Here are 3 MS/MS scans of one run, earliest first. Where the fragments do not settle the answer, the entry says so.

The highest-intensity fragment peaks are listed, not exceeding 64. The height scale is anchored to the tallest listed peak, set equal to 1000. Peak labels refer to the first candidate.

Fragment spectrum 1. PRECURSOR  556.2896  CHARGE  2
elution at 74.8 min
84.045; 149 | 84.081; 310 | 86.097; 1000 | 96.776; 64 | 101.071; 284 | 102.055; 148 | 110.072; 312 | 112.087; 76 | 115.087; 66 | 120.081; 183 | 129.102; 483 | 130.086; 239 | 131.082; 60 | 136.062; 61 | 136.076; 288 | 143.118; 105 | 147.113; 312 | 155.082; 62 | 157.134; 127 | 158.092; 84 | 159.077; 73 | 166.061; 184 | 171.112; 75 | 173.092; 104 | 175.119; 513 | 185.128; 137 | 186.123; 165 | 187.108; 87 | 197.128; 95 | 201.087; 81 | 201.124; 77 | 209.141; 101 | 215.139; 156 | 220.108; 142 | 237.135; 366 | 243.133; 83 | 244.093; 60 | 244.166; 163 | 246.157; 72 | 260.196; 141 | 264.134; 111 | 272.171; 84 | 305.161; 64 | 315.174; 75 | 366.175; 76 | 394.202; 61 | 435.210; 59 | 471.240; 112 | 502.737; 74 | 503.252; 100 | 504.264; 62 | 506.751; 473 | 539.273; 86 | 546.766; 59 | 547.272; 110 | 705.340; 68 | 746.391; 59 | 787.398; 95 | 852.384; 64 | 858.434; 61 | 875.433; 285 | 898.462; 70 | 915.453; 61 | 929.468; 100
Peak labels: 84.045 is imm E-H2O; 84.081 is imm K-NH3; 86.097 is imm L/I; 102.055 is imm E; 110.072 is imm H; 129.102 is y1-H2O; 130.086 is y1-NH3; 147.113 is y1; 209.141 is a2; 237.135 is b2; 260.196 is y2; 366.175 is b3; 471.240 is int LDEL; 504.264 is y4; 506.751 is y8^2; 547.272 is precursor-H2O^2; 746.391 is y6; 852.384 is b7; 875.433 is y7
Rank 1: VHEELDELK - strong, 85%
Matched intensity: 49%
Backbone bonds with an ion: 6 of 8

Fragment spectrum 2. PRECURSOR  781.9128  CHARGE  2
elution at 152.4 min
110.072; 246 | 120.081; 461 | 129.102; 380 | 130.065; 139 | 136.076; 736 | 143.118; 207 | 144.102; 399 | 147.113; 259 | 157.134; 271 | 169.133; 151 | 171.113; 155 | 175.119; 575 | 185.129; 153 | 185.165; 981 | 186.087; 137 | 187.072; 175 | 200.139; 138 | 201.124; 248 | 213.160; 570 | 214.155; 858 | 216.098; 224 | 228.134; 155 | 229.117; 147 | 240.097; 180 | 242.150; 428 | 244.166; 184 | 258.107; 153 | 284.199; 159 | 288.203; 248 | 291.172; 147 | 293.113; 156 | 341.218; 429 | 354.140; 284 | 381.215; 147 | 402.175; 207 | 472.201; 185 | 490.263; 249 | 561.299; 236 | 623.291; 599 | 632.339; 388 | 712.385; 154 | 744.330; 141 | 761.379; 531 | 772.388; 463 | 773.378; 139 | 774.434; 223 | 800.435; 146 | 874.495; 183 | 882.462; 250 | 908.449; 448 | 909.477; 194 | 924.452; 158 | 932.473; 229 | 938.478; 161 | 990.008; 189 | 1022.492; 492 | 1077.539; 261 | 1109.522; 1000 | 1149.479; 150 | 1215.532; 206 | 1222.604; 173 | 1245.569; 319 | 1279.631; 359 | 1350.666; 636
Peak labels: 120.081 is imm F; 175.119 is y1; 185.165 is a2; 213.160 is b2; 242.150 is int IAG; 258.107 is int DAA; 284.199 is b3; 341.218 is b4; 490.263 is y4; 561.299 is y5; 632.339 is y6; 1109.522 is y10; 1222.604 is y11; 1279.631 is y12; 1350.666 is y13
Rank 1: VIAGLTNFDAASVER - very strong, 98%
Matched intensity: 35%
Backbone bonds with an ion: 8 of 14

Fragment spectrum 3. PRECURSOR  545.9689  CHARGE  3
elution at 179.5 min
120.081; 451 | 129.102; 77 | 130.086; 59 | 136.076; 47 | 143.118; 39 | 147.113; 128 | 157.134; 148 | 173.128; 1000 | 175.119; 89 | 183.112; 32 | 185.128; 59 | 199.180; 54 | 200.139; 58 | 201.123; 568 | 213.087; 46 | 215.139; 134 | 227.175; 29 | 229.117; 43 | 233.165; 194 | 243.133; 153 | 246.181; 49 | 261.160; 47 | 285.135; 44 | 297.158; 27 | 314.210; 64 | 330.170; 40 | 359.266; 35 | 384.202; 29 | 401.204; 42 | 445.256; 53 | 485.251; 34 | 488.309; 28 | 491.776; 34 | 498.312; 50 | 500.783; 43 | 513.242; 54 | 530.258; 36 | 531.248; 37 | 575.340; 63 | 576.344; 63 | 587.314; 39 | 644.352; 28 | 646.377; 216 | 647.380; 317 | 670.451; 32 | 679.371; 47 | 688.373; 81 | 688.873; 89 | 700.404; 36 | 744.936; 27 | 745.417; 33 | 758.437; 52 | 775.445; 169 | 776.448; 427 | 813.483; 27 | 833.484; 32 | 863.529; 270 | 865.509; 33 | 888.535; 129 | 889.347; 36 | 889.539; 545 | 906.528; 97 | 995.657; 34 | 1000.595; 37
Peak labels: 120.081 is imm F; 136.076 is imm Y; 175.119 is y1; 233.165 is a2; 261.160 is b2; 491.776 is y8-H2O^2; 500.783 is y8^2; 679.371 is y11-H2O^2; 688.373 is y11^2; 688.873 is y11^2 isotope
Rank 1: FLEVFHPYLITTR - moderate, 80%; IDPSLKAEFFELVK - very weak, 15%

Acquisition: Protease: trypsin. MS instrument: Q Exactive | fragmentation: HCD.